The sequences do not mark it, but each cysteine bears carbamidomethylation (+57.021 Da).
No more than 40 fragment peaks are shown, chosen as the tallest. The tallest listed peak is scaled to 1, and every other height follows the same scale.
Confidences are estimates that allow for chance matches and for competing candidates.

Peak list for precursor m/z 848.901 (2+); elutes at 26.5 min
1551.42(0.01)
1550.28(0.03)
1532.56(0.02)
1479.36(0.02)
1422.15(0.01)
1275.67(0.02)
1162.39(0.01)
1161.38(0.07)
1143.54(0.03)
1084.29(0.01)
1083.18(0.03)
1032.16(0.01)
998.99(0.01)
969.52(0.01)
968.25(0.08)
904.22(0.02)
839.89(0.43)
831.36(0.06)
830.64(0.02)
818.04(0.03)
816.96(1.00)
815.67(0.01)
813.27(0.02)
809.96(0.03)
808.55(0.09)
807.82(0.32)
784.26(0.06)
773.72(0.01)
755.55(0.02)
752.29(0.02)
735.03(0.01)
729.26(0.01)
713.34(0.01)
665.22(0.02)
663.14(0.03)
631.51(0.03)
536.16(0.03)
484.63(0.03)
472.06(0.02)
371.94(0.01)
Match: EIELEDRFENM[Oxidation]GAK
Assignment confidence: 0.99
Chemical formula: C71H113N19O27S
Bonds covered: 5 of 13
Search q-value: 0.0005
Protein match: Chaperonin GroEL (groEL, A0A2T5I8C0)
Position in protein: 58-71
Measured neutral mass: 1695.787 Da
Peak assignments:
y8²⁺	484.63
y5	536.16
y11²⁺	663.14
y13²⁺	784.26
parent-H2O²⁺	839.89
y8	968.25
y9	1083.18
y9 isotope	1084.29
b9-H2O	1143.54
b9	1161.38
b9 isotope	1162.39

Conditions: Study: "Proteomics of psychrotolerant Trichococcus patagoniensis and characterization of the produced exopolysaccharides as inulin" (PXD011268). Origin (species): Trichococcus patagoniensis. The sample: strain: DSM 18806T; material: cells; treatment: growth at 30 °C; extract: French press lysate, in-gel tryptic digest; fraction: gel slice b. Cleaved with trypsin. The mass spectrometer used was LTQ Orbitrap, with CID as the fragmentation method. The fragment scans are low resolution (about ±0.5 m/z).